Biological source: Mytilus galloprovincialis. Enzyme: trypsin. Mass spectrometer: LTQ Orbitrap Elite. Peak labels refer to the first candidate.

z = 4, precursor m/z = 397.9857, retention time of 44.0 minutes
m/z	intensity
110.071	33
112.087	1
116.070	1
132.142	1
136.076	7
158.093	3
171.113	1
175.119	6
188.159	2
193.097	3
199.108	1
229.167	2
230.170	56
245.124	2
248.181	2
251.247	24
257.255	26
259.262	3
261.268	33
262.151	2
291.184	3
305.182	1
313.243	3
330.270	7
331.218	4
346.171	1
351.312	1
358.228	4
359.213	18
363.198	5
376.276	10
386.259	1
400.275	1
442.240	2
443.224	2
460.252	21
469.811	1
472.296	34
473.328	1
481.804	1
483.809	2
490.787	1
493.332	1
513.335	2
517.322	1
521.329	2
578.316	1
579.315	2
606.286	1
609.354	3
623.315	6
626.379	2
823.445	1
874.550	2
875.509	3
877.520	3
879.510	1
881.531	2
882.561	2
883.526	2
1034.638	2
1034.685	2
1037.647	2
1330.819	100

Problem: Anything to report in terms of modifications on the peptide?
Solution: Yes, specifically a TMT 6/10/11-plex tag on the N-terminus and a TMT 6/10/11-plex tag on K4.

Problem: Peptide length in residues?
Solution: It has 9 residues.

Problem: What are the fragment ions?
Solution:
imm. H 110.07
imm. R-17 112.09
imm. Y 136.08
y1-17 158.09
y1 175.12
intact tag 230.17
y2-17 245.12
y2 262.15
b3^2 305.18
a1 331.22
y3-17 346.17
b1 359.21
y3 363.20
y4-18 442.24
y4-17 443.22
y4 460.25
b2 472.30
b4^2 483.81
y6^2 490.79
y5-17 606.29
b3 609.35
y5 623.32

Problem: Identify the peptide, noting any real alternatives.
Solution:
#1 (+229.16)-ELHK(+229.16)YPTSR (0.99)

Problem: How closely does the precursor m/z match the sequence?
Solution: The expected m/z is 397.9857, making the error -0.1 ppm.